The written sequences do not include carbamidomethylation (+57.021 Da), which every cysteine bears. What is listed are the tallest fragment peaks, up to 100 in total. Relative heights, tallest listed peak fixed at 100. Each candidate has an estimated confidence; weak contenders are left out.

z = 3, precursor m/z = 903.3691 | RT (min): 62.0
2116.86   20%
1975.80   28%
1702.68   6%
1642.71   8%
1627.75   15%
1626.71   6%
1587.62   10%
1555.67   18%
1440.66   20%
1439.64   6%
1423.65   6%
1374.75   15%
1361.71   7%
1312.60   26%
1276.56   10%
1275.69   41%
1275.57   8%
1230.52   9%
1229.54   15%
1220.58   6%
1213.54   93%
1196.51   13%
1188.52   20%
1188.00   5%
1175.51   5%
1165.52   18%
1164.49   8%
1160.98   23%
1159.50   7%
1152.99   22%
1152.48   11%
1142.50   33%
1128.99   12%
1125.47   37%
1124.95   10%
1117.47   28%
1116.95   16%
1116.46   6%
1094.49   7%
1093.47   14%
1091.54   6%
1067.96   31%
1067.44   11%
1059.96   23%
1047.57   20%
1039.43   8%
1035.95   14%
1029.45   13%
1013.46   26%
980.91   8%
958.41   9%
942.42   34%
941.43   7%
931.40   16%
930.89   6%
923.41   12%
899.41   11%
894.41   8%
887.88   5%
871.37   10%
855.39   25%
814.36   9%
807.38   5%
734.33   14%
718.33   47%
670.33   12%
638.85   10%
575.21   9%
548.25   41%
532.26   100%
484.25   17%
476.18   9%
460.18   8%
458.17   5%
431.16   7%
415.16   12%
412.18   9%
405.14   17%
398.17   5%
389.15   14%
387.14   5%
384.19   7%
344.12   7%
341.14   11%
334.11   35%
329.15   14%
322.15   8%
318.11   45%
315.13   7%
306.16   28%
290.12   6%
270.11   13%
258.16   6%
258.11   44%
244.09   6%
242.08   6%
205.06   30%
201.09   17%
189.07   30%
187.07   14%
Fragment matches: {"y2 +MR": 306.16, "y4 +PE": 532.26, "y5 +W": 718.33, "y6 +H": 855.39, "y7 +S": 942.42, "y8 +A": 1013.46, "y9 +E": 1142.50, "y10 +A": 1213.54, "y11 +V": 1312.60, "y12 +Q": 1440.66, "y13 +D": 1555.67, "y14 +A": 1626.71, "y20++": 1116.95, "y21++ +A": 1152.48, "y22++ +A": 1188.00, "b2 +M(ox)G": 205.06, "b3 +E": 334.11, "b4 +A": 405.14, "b5 +A": 476.18, "y9-NH3": 1125.47, "y10-NH3": 1196.51, "y12-NH3": 1423.65, "b3-CH4SO": 270.11, "b4-CH4SO": 341.14, "b4-H2O": 387.14, "b5-CH4SO": 412.18, "b5-H2O": 458.17, "b18-CH4SO": 1702.68, "internal ADG": 244.09, "internal GEA": 258.11, "internal SMA": 290.12, "internal ADQ": 315.13, "internal MAD": 318.11, "internal GEAA": 329.15}
Interpretation: M(ox)GEAADGTDSMADQVAEASHWPEMR - 75%; else MGEAADGTDSM(ox)ADQVAEASHWPEMR - 20%
Protein: Diphosphomevalonate decarboxylase (SMACR_03607, A0A8S8ZZ78); Residues: 173-197; Organism: Sordaria macrospora

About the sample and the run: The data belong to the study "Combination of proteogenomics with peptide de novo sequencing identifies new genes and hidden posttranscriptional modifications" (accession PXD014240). Organism(s): Sordaria macrospora. Conditions of this sample: strain: R19027 (wild type); genotype: wild type; genome: PRJNA391581; material: mycelium; time: 7 days; medium: BMM liquid medium; method: trypsin digestion, pH 8. Digestion was done with trypsin.